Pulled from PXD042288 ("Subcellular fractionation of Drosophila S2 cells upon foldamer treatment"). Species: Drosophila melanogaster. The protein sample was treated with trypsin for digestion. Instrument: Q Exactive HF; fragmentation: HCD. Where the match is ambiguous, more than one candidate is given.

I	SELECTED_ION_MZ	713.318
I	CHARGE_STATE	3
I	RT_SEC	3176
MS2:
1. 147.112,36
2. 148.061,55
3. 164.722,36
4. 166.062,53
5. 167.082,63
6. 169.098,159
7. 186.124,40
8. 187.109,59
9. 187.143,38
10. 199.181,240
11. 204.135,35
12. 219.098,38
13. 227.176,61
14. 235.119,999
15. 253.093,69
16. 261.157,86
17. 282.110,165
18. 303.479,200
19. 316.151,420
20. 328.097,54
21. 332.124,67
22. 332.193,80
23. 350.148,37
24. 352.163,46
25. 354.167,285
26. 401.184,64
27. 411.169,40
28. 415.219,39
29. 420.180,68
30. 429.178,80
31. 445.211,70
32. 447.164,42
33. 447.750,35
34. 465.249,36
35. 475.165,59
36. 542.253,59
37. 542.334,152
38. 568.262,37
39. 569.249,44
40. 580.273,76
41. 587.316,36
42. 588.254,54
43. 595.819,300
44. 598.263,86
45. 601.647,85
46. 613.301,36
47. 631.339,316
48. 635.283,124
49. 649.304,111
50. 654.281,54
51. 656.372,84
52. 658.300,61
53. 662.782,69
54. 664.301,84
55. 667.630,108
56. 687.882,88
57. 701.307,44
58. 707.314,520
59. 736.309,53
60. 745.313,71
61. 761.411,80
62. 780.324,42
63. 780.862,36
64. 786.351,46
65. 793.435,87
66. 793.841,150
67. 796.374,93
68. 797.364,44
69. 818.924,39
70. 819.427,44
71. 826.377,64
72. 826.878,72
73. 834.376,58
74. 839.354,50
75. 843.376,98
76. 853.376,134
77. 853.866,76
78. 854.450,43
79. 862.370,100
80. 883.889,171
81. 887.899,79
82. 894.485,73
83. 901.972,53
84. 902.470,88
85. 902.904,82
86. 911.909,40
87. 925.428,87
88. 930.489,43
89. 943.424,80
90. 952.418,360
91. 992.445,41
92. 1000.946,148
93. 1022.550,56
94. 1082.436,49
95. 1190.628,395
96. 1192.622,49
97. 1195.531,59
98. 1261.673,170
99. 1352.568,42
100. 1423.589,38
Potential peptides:
* HPHDVIDELNEGSIEVPAE with a calcium ion in place of two protons (+37.947 Da) (unlocalised)	strong
From protein: Large ribosomal subunit protein uL11 (RpL12, Q4V5X9); Residues: 289-307; Species: Drosophila melanogaster
Explained peaks:
y1	148.061
y2	219.098
b2	235.119
y3	316.151
internal PHD	350.148
internal HDV	352.163
b3-H2O	354.167
y4	415.219
internal HDVI	465.249
b5-H2O	568.262
y17(3+)	635.283
y18(3+)	667.630
prec-H2O(3+)	707.314
b7-H2O	796.374
y8	839.354
b15-NH3(2+)	853.866
b15(2+)	862.370
b16-H2O(2+)	902.904
b16(2+)	911.909
b8-H2O	925.428
b8	943.424
y17(2+)	952.418
y18-NH3(2+)	992.445
y18(2+)	1000.946
y10	1082.436
y11	1195.531